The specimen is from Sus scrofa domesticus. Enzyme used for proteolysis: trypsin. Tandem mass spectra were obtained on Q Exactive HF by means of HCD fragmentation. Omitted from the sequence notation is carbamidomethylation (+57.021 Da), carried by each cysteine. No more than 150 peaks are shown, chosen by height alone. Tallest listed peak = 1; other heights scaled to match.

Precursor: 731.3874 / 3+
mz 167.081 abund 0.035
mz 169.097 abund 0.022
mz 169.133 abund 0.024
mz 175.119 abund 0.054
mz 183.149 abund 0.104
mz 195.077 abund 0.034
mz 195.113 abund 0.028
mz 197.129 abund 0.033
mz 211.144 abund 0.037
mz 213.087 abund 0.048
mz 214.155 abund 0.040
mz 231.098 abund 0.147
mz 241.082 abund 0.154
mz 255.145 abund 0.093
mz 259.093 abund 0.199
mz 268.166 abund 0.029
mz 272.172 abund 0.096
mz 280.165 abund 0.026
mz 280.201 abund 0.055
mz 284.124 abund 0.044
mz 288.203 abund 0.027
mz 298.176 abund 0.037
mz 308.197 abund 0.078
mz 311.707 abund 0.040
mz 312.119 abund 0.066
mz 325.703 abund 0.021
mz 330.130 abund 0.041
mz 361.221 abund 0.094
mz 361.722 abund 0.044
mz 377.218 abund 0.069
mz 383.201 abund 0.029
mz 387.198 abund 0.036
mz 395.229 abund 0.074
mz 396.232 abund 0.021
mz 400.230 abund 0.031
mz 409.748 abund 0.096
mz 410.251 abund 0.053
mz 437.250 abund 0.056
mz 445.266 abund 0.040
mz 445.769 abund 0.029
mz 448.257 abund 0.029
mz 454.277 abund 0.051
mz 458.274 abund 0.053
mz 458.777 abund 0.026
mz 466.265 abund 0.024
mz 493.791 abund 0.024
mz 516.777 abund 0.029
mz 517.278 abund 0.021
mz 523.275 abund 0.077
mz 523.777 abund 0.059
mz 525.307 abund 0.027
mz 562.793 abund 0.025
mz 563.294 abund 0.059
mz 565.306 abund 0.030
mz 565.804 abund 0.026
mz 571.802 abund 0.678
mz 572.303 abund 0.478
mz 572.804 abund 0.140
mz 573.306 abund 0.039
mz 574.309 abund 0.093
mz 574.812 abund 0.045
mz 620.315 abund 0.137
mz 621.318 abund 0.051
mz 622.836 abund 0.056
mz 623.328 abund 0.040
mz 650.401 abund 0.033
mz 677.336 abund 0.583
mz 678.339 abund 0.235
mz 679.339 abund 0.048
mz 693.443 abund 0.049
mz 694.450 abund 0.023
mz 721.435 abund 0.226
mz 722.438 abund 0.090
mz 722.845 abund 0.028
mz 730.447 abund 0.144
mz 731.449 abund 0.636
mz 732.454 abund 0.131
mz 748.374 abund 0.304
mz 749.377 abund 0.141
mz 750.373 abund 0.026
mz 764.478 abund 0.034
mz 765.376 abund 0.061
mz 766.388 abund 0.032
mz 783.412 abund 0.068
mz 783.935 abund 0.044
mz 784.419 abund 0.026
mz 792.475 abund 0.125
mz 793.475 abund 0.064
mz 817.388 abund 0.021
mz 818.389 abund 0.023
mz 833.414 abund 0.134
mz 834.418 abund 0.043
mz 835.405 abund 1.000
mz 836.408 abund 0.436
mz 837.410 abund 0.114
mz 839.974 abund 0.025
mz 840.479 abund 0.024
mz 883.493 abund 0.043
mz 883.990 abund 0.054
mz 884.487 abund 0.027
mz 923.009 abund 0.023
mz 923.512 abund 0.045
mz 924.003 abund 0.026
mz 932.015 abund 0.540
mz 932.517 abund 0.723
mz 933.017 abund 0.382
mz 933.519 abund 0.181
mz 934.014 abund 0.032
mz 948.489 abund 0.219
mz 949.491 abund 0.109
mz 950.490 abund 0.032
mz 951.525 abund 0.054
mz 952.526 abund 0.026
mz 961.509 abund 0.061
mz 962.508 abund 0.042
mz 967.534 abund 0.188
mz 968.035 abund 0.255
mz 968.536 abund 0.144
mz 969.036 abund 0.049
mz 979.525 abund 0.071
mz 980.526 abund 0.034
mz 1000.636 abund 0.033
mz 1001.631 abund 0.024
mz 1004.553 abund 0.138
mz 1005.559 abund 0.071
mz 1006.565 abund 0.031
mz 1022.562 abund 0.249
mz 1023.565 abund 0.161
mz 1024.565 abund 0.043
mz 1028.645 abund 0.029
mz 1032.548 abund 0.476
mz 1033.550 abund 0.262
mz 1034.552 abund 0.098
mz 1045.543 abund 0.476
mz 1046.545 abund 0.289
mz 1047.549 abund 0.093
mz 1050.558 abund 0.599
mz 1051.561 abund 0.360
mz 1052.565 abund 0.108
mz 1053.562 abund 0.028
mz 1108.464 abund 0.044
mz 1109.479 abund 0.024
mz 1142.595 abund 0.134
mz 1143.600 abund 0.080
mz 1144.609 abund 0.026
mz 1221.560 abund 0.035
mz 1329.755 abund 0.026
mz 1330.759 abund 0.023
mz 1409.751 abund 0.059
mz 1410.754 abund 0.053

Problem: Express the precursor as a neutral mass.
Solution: Applying (m/z − 1.00728) × 3 yields 2191.140 Da.

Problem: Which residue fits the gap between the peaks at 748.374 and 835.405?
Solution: The residue matching the gap of 87.031 is serine (S), residue mass 87.032.

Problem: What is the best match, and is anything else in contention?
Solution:
#1 EEAPSLRPVAPPISAGGYQPR (confidence 0.99)

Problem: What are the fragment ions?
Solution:
- 175.12: y_1
- 272.17: y_2
- 400.23: y_3
- 563.29: y_4
- 620.32: y_5
- 677.34: y_6
- 748.37: y_7
- 835.41: y_8
- 948.49: y_9
- 1045.54: y_10
- 523.28: y_10++
- 1142.60: y_11
- 571.80: y_11++
- 1409.75: y_14
- 839.97: y_16++
- 883.49: y_17++
- 932.02: y_18++
- 967.53: y_19++
- 259.09: b_2
- 330.13: b_3
- 979.53: b_9
- 1050.56: b_10
- 574.31: b_11++
- 622.84: b_12++
- 255.15: y_2-NH3
- 383.20: y_3-NH3
- 817.39: y_8-H2O
- 562.79: y_11-H2O++
- 923.01: y_18-H2O++
- 241.08: b_2-H2O
- 312.12: b_3-H2O
- 961.51: b_9-H2O
- 1032.55: b_10-H2O
- 516.78: b_10-H2O++
- 565.31: b_11-H2O++
- 231.10: a_2
- 951.53: a_9
- 1022.56: a_10
- 169.10: internal AP
- 169.13: internal PV-CO
- 183.15: internal PI-CO
- 195.11: internal PP
- 197.13: internal PV
- 211.14: internal PI
- 268.17: internal PVA
- 280.17: internal PSL-H2O
- 298.18: internal PSL
- 308.20: internal PPI
- 395.23: internal PPIS
- 454.28: internal PSLR
- 466.27: internal PPISA
- 650.40: internal PSLRPV
- 396.23: internal PPIS isotope
- 517.28: b_10-H2O++ isotope
- 523.78: y_10++ isotope
- 565.80: b_11-H2O++ isotope
- 572.30: y_11++ isotope
- 572.80: y_11++ 2nd isotope
- 573.31: y_11++ 3rd isotope
- 574.81: b_11++ isotope
- 621.32: y_5 isotope
- 678.34: y_6 isotope
- 679.34: y_6 2nd isotope
- 749.38: y_7 isotope
- 750.37: y_7 2nd isotope
- 836.41: y_8 isotope
- 837.41: y_8 2nd isotope
- 840.48: y_16++ isotope
- 883.99: y_17++ isotope
- 884.49: y_17++ 2nd isotope
- 923.51: y_18-H2O++ isotope
- 932.52: y_18++ isotope
- 933.02: y_18++ 2nd isotope
- 933.52: y_18++ 3rd isotope
- 949.49: y_9 isotope
- 950.49: y_9 2nd isotope
- 952.53: a_9 isotope
- 962.51: b_9-H2O isotope
- 968.04: y_19++ isotope
- 968.54: y_19++ 2nd isotope
- 969.04: y_19++ 3rd isotope
- 980.53: b_9 isotope
- 1023.57: a_10 isotope
- 1024.57: a_10 2nd isotope
- 1033.55: b_10-H2O isotope
- 1034.55: b_10-H2O 2nd isotope
- 1046.55: y_10 isotope
- 1047.55: y_10 2nd isotope
- 1051.56: b_10 isotope
- 1052.57: b_10 2nd isotope
- 1053.56: b_10 3rd isotope
- 1143.60: y_11 isotope
- 1144.61: y_11 2nd isotope
- 1410.75: y_14 isotope

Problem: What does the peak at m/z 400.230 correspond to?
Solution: The peak at m/z 400.230 is the ion y_3, which here means the last 3 residues (QPR), charge 1+.

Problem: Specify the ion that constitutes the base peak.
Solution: The peak at m/z 835.405 belongs to y_8, i.e. the last 8 residues (SAGGYQPR), charge 1+.